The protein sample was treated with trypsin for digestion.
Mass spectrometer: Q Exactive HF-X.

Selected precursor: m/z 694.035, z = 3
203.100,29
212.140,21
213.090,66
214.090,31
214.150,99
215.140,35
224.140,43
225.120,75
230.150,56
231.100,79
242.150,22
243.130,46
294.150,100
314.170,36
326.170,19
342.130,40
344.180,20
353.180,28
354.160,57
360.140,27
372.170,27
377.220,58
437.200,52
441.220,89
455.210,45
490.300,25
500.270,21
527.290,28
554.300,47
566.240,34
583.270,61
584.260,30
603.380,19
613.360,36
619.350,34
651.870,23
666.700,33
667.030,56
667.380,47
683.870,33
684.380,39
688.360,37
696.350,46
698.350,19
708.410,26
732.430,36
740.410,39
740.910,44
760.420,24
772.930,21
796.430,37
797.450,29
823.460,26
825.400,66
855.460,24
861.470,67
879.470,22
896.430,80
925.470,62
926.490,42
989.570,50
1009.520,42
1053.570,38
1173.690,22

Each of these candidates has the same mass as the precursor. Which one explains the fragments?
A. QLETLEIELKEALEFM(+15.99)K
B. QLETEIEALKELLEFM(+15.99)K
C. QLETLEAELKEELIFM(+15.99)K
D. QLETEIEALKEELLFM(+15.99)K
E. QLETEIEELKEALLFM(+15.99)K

Selected: D, QLETEIEALKEELLFM(+15.99)K. In terms of matched b and y ions, the counts are 5 for A, 11 for B, 11 for C, 13 for D and 9 for E.

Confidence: 0.99
Marked peaks: 294.150 (y2), 441.220 (y3), 554.300 (y4), 667.380 (y5), 796.430 (y6), 925.470 (y7), 1053.570 (y8), 527.290 (y8^2), 619.350 (y10^2), 683.870 (y11^2), 740.410 (y12^2), 855.460 (y14^2), 242.150 (b2), 230.150 (y2-64), 377.220 (y3-64), 732.430 (y6-64), 861.470 (y7-64), 989.570 (y8-64), 1173.690 (y10-64), 651.870 (y11-64^2), 708.410 (y12-64^2), 823.460 (y14-64^2), 224.140 (b2-18), 225.120 (b2-17), 353.180 (b3-18), 354.160 (b3-17), 455.210 (b4-17), 583.270 (b5-18), 584.260 (b5-17), 696.350 (b6-18), 825.400 (b7-18), 896.430 (b8-18), 1009.520 (b9-18), 698.350 (b12-18^2), 688.360 (p-17^3), 231.100 (ET internal), 314.170 (IEA internal), 326.170 (LET-18 internal), 342.130 (ETE-18 internal), 344.180 (LET internal), 360.140 (ETE internal), 500.270 (LKEE internal), 740.910 (y12^2 13C)